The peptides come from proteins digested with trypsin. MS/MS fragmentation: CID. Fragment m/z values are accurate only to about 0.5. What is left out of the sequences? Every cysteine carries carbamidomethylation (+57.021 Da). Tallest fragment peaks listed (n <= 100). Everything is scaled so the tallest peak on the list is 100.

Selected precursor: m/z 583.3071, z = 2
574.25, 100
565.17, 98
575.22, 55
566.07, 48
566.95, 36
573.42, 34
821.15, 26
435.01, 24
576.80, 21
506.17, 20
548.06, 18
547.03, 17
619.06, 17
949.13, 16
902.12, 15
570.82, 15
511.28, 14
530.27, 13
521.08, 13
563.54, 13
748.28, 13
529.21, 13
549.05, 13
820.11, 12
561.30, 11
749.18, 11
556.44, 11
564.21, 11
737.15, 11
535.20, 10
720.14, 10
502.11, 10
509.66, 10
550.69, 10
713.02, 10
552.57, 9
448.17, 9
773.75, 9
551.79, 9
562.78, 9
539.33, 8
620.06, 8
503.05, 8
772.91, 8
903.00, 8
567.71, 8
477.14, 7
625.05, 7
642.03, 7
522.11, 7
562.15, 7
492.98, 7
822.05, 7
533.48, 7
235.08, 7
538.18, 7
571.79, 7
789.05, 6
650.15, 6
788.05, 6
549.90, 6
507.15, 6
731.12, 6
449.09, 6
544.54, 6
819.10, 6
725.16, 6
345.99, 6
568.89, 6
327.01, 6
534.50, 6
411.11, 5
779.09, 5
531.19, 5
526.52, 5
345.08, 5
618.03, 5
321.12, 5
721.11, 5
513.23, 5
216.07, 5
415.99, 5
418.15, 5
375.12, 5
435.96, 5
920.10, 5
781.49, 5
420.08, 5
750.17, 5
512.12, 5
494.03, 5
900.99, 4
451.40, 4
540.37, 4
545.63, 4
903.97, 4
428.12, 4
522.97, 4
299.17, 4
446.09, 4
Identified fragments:
321.12: y3
327.01: b4-H2O
345.08: b4
428.12: b5-H2O
435.01: y5
435.96: y5 isotope
446.09: b5
506.17: y6
507.15: y6 isotope
511.28: y11++
529.21: b6-H2O
547.03: b6
574.25: precursor-H2O++
619.06: y7
620.06: y7 isotope
720.14: y8
721.11: y8 isotope
731.12: b8
821.15: y9
822.05: y9 isotope
Interpretation: SGTVTTIAGGSSK
Confidence: high
Other possibilities: none found
Formula: C47H84N14O20
Share of listed intensity explained: 26%
Bonds covered: 7 of 12